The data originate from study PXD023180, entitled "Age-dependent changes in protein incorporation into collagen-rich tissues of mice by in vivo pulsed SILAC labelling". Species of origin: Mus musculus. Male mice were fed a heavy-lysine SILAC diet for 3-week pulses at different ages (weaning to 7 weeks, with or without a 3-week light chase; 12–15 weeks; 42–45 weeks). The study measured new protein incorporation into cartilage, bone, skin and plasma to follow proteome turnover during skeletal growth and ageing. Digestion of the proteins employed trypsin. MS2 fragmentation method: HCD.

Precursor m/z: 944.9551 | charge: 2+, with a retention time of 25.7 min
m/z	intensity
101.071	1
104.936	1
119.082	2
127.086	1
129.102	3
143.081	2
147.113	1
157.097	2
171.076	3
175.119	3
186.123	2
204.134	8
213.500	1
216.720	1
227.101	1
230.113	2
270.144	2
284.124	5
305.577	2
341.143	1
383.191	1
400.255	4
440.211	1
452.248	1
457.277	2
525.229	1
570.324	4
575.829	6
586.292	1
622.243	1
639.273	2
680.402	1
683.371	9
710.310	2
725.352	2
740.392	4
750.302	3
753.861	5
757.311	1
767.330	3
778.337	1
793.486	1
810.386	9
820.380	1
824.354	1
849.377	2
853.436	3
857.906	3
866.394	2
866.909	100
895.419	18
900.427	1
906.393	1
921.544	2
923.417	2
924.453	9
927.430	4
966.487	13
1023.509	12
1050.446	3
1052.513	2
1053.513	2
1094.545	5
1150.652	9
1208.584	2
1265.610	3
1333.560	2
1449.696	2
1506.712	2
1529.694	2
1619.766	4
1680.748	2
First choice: VGP[Oxidation]P[Oxidation]GPSGNAGP[Oxidation]P[Oxidation]GP[Oxidation]P[Oxidation]GPVGK, highly likely, 90%
Error: -0.3 ppm | Bond coverage: 18 of 20 | Source protein: Collagen alpha-1(I) chain (Col1a1, P11087) | Residues: 872-892 | Protein's organism: Mus musculus | Order taken from the database: P6-S7, P18-V19
Peak labels: y1 147.113, y2 204.134, y4 400.255, y5 457.277, y6 570.324, y7 683.371, y8 740.392, y9 853.436, y10 966.487, y11 1023.509, y12 1094.545, y13 1208.584, y14 1265.610, y16 1449.696, y16(2+) 725.352, y17 1506.712, y17(2+) 753.861, y18 1619.766, y18(2+) 810.386, y19(2+) 866.909, y20(2+) 895.419, b2 157.097, b3 270.144, b4 383.191, b5 440.211, b10 866.394, b11 923.417, y2-18 186.123, y19-18(2+) 857.906, b9-17 778.337, b10-17 849.377, b11-17 906.393, a2 129.102, int GP[Oxidation]-28 143.081, int GP[Oxidation] 171.076, int P[Oxidation]P[Oxidation] 227.101, int GP[Oxidation]P[Oxidation] 284.124, int GP[Oxidation]P[Oxidation]G 341.143, int P[Oxidation]P[Oxidation]GPSG 525.229